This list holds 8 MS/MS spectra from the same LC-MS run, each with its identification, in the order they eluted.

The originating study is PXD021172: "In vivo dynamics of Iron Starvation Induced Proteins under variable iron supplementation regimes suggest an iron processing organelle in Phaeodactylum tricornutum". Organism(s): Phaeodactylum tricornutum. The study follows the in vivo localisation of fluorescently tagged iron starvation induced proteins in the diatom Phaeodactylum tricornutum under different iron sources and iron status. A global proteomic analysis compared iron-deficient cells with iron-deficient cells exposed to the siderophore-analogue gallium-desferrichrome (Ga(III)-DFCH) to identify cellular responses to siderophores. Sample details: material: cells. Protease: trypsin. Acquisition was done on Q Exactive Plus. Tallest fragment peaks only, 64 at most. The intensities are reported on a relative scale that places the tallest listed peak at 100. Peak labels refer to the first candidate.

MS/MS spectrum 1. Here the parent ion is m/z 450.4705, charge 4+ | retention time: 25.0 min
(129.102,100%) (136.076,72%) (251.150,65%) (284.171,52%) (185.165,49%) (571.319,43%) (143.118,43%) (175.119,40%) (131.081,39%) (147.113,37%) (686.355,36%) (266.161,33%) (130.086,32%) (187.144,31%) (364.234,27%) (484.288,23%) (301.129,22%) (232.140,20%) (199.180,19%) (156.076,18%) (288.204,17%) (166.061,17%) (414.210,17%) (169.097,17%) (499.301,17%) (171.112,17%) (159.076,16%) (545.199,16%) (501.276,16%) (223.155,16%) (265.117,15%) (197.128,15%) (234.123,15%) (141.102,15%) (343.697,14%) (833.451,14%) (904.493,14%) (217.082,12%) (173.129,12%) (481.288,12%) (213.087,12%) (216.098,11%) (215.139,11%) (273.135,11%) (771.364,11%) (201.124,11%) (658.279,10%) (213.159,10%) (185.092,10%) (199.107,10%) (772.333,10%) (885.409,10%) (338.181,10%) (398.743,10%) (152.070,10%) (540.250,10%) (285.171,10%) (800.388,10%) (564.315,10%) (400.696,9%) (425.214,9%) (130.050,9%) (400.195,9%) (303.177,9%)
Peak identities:
mz,ion
147.11,y1 +K
284.17,y2 +H
484.29,y4 +SL
571.32,y5 +S
213.16,b2 +VL
129.10,y1-18
130.09,y1-17
266.16,y2-18
185.17,a2
338.18,internal SLH
364.23,internal LLH
414.21,internal LHY
425.21,internal SSLH
545.20,internal HYED
136.08,immonium Y
Putative peptide: VLLHYEDNEDSSLHK
Probability correct: 0.90
Could also be: none
Precursor error: -0.2 ppm
Cleavages seen: 5 of 14
From protein: CHORD domain-containing protein (PTTT1_LOCUS38897, A0A8J9TTU7)
Taxon: Phaeodactylum tricornutum

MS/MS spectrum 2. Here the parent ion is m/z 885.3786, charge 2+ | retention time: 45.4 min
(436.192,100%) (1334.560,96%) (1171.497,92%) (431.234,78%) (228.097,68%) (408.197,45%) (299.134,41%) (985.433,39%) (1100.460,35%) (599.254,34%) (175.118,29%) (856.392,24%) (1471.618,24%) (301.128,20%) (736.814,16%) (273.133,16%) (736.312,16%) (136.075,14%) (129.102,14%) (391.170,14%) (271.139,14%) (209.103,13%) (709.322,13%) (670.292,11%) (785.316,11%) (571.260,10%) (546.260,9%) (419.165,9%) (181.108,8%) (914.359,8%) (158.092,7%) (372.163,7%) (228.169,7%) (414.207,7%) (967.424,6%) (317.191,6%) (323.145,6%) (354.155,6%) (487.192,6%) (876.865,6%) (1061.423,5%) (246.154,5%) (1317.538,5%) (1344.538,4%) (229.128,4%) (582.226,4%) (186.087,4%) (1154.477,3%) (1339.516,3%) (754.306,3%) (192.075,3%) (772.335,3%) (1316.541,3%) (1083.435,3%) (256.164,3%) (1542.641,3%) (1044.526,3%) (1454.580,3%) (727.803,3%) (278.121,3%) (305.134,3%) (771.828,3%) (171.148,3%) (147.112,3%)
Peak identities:
mz,ion
175.12,y1 +R
246.15,y2 +A
317.19,y3 +A
431.23,y4 +N
546.26,y5 +D
709.32,y6 +Y
856.39,y7 +F
985.43,y8 +E
1100.46,y9 +D
1171.50,y10 +A
1334.56,y11 +Y
1471.62,y12 +H
736.31,y12^2
1542.64,y13 +A
771.83,y13^2
228.10,b2 +(ac)-AN
299.13,b3 +A
436.19,b4 +H
599.25,b5 +Y
670.29,b6 +A
785.32,b7 +D
914.36,b8 +E
1061.42,b9 +F
1339.52,b11 +YD
158.09,y1-17
229.13,y2-17
414.21,y4-17
967.42,y8-18
1083.44,y9-17
1154.48,y10-17
1316.54,y11-18
1317.54,y11-17
1454.58,y12-17
727.80,y12-17^2
419.17,b4-17
582.23,b5-17
271.14,a3
408.20,a4
571.26,a5
876.87,parent-17^2
181.11,internal AH-28
186.09,internal NA
209.10,internal AH
273.13,internal HY-28
301.13,internal HY
323.15,internal NAH
372.16,internal AHY
487.19,internal HYAD
136.08,immonium Y
736.81,y12^2 iso1
772.34,y13^2 iso1
Putative peptide: (ac)-ANAHYADEFYDNAAR
Probability correct: 0.99
Could also be: none
Precursor error: -0.8 ppm
Cleavages seen: 13 of 14
From protein: Plant heme peroxidase family profile domain-containing protein (PTTT1_LOCUS8944, A0A8J9S1J7)
Taxon: Phaeodactylum tricornutum

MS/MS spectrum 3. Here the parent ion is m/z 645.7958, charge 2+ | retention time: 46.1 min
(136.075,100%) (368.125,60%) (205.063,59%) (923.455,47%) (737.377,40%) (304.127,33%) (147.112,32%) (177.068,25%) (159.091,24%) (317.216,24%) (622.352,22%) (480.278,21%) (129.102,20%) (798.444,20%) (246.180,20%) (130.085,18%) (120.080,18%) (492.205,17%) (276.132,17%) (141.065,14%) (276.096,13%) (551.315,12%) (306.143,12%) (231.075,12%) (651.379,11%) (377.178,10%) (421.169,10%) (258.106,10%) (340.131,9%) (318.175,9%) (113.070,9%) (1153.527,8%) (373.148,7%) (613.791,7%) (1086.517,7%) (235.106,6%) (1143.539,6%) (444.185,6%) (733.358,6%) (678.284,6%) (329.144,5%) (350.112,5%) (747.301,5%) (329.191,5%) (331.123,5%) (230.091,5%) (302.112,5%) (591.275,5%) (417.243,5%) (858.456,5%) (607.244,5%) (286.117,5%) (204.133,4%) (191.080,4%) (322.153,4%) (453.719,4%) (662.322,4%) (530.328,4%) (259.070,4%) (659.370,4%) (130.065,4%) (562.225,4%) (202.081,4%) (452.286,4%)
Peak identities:
mz,ion
147.11,y1 +K
246.18,y2 +V
317.22,y3 +A
480.28,y4 +Y
551.32,y5 +A
622.35,y6 +A
737.38,y7 +D
923.46,y8 +W
1086.52,y9 +Y
1143.54,y10 +G
205.06,b2 +M(ox)G
368.13,b3 +Y
129.10,y1-18
130.09,y1-17
453.72,y8-17^2
141.07,b2-64
304.13,b3-64
350.11,b3-18
747.30,b7-64
177.07,a2
340.13,a3
613.79,parent-64^2
235.11,internal AY
258.11,internal DAA
302.11,internal WD
306.14,internal AAY
373.15,internal WDA
377.18,internal AAYA
421.17,internal DAAY
444.19,internal WDAA
136.08,immonium Y
159.09,immonium W
Putative peptide: M(ox)GYWDAAYAVK
Probability correct: 0.99
Could also be: none
Precursor error: +1.5 ppm
Cleavages seen: 10 of 10
From protein: Ribulose bisphosphate carboxylase large chain (rbcL, Q9TK52)
Taxon: Phaeodactylum tricornutum

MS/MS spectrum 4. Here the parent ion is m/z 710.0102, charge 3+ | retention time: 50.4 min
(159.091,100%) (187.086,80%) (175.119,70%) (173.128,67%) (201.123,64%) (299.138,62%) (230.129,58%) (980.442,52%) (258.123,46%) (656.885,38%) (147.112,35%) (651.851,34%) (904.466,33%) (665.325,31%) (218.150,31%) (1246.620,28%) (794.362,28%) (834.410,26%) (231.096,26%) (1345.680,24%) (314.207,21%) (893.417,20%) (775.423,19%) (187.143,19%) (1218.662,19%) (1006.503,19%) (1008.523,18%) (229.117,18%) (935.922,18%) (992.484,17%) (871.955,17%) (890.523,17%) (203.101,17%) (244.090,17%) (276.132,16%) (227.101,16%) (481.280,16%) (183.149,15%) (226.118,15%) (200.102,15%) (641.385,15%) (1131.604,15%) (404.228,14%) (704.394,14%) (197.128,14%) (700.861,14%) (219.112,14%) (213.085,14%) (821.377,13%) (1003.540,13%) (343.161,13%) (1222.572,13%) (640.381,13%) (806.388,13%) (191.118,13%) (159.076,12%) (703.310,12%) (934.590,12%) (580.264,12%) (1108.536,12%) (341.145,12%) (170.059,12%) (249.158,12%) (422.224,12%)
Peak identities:
mz,ion
175.12,y1 +R
704.39,y5
775.42,y6 +A
904.47,y7 +E
1003.54,y8 +V
1131.60,y9 +Q
1246.62,y10 +D
1345.68,y11 +V
299.14,a2
Putative peptide: YYGGNEVVDQVEALC(cam)QKR
Probability correct: 0.90
Could also be: none
Precursor error: +1.5 ppm
Cleavages seen: 8 of 17
From protein: Serine hydroxymethyltransferase (PTTT1_LOCUS44092, A0A8J9TKJ8)
Taxon: Phaeodactylum tricornutum

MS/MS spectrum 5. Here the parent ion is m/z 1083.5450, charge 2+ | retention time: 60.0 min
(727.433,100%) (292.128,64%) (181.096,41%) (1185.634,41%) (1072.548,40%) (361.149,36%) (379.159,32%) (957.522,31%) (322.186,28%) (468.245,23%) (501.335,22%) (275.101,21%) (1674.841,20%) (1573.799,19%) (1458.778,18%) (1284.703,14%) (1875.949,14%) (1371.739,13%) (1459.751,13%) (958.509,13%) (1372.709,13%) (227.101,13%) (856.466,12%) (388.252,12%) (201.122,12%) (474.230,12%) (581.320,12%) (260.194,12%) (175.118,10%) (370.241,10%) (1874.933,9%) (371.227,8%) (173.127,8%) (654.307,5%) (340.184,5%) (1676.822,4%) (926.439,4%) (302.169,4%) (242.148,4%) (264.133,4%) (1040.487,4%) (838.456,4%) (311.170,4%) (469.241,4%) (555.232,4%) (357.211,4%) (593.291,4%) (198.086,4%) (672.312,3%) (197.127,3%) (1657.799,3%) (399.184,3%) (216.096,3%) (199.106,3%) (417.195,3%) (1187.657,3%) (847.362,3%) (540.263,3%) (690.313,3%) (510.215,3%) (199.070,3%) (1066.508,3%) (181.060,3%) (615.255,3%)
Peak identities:
mz,ion
260.19,y2 +IK
388.25,y3 +Q
501.34,y4 +L
727.43,y6 +PE
856.47,y7 +E
957.52,y8 +T
1072.55,y9 +D
1185.63,y10 +L
1284.70,y11 +V
1371.74,y12 +S
1458.78,y13 +S
1573.80,y14 +D
1674.84,y15 +T
1874.93,y17 +SL
292.13,b2 +YQ
379.16,b3 +S
593.29,b5 +LT
370.24,y3-18
371.23,y3-17
838.46,y7-18
1657.80,y15-17
275.10,b2-17
361.15,b3-18
474.23,b4-18
690.31,b6-18
264.13,a2
173.13,internal SL-28
198.09,internal QS-18
199.11,internal EP-28
201.12,internal SL
216.10,internal QS
227.10,internal EP
242.15,internal LQ
302.17,internal SLT
340.18,internal PEL
417.20,internal SLTD
468.25,internal PELQ
1875.95,y17 iso1
Putative peptide: YQSLTDSSVLDTEPELQIK
Probability correct: 0.99
Could also be: none
Precursor error: +0.7 ppm
Cleavages seen: 15 of 18
From protein: Heat shock protein 90 (Q5DK78)
Taxon: Phaeodactylum tricornutum

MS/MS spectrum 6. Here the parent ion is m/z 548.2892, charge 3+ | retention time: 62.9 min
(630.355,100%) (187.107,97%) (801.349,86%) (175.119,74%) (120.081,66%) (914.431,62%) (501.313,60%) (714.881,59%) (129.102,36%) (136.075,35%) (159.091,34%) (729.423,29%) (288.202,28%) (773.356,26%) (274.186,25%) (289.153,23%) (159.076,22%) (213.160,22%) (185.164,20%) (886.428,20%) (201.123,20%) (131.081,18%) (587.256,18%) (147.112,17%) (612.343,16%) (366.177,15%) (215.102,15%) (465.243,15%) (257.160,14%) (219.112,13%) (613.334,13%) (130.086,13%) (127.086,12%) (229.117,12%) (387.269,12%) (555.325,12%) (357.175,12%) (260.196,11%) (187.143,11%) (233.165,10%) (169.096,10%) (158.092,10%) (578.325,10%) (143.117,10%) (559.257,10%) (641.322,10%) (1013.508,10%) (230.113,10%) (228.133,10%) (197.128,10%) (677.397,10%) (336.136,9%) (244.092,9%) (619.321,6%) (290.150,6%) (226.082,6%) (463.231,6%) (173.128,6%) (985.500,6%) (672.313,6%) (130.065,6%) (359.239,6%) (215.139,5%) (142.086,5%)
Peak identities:
mz,ion
175.12,y1 +R
274.19,y2 +V
387.27,y3 +L
501.31,y4 +N
630.36,y5 +E
729.42,y6 +V
714.88,y11^2
215.10,b2 +DV
672.31,b5 +WRD
801.35,b6 +E
914.43,b7 +L
1013.51,b8 +V
158.09,y1-17
257.16,y2-17
612.34,y5-18
613.33,y5-17
187.11,a2
773.36,a6
185.16,internal LV-28
201.12,internal VE-28
213.16,internal LV
226.08,internal EN-18
228.13,internal NL
229.12,internal VE
244.09,internal EN
357.18,internal ENL
587.26,internal WRDE
159.09,immonium W
Putative peptide: DVWRDELVENLVR
Probability correct: 0.99
Could also be: none
Precursor error: -1.0 ppm
Cleavages seen: 9 of 12
From protein: UBX domain-containing protein (PTTT1_LOCUS4236, A0A8J9X171)
Taxon: Phaeodactylum tricornutum

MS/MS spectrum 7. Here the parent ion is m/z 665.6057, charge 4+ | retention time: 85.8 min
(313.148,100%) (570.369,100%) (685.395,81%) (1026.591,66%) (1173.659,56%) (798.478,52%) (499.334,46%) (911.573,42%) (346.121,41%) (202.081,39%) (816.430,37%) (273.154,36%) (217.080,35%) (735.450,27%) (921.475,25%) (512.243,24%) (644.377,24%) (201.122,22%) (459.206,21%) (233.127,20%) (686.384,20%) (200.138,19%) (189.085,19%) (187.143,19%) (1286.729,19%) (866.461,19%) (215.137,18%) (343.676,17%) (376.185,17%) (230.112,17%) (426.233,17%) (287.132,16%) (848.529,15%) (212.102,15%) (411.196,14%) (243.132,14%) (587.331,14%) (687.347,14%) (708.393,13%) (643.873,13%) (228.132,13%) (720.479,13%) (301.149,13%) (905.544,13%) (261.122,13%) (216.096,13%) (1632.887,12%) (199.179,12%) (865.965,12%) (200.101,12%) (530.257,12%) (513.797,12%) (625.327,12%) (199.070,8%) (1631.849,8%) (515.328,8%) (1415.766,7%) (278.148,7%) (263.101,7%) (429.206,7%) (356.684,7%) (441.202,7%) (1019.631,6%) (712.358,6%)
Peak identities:
mz,ion
499.33,y4
570.37,y5 +A
685.40,y6 +D
798.48,y7 +L
1026.59,y9 +DL
513.80,y9^2
1173.66,y10 +F
587.33,y10^2
1286.73,y11 +L
643.87,y11^2
708.39,y12^2 +E
1631.85,y14 +SE
816.43,y14^2
865.97,y15^2 +V
202.08,b3 +SGG
301.15,b4 +V
429.21,b6 +GA
530.26,b7 +T
921.48,y16-17^2
411.20,b6-18
512.24,b7-18
625.33,b8-18
712.36,b9-18
273.15,a4
187.14,internal TI-28
189.09,internal SE-28
199.07,internal SE-18
200.10,internal AQ
200.14,internal QV-28
201.12,internal IS
212.10,internal GAT-18
215.14,internal TI
217.08,internal SE
228.13,internal QV
230.11,internal GAT
243.13,internal EL
263.10,internal FD
287.13,internal SAQ
346.12,internal SEE
376.19,internal LFD
459.21,internal SEEL
866.46,y15^2 iso1
Putative peptide: SGGVGATISAQVSEELFDLLDAPVKR
Probability correct: 0.99
Could also be: none
Precursor error: +2.7 ppm
Cleavages seen: 14 of 25
From protein: Transketolase-like pyrimidine-binding domain-containing protein (PTTT1_LOCUS10508, A0A8J9SH34)
Taxon: Phaeodactylum tricornutum

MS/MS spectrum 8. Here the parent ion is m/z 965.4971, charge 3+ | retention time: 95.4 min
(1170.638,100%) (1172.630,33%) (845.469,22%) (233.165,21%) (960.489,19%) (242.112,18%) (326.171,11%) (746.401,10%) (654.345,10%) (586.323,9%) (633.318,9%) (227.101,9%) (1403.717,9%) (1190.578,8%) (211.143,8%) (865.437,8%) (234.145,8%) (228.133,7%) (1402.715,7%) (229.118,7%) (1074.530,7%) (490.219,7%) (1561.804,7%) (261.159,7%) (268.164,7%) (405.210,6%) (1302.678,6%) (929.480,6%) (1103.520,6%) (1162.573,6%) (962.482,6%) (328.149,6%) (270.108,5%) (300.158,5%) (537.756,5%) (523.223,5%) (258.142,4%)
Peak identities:
mz,ion
405.21,y3 +TER
633.32,y5 +EV
746.40,y6 +L
845.47,y7 +V
960.49,y8 +D
1170.64,y10 +PL
1402.72,y12 +TM
261.16,b2 +FL
1074.53,b9
1403.72,b12-18
233.17,a2
211.14,internal LP
227.10,internal PE
228.13,internal VQ
229.12,internal LD
326.17,internal PLD
328.15,internal PET
654.35,internal PETVQV
Putative peptide: FLPETVQVC(cam)LFSATMPLDVLEVTER
Probability correct: 0.90
Could also be: none
Precursor error: +3.1 ppm
Cleavages seen: 9 of 24
From protein: RNA helicase (PTTT1_LOCUS44432, A0A8J9X627)
Taxon: Phaeodactylum tricornutum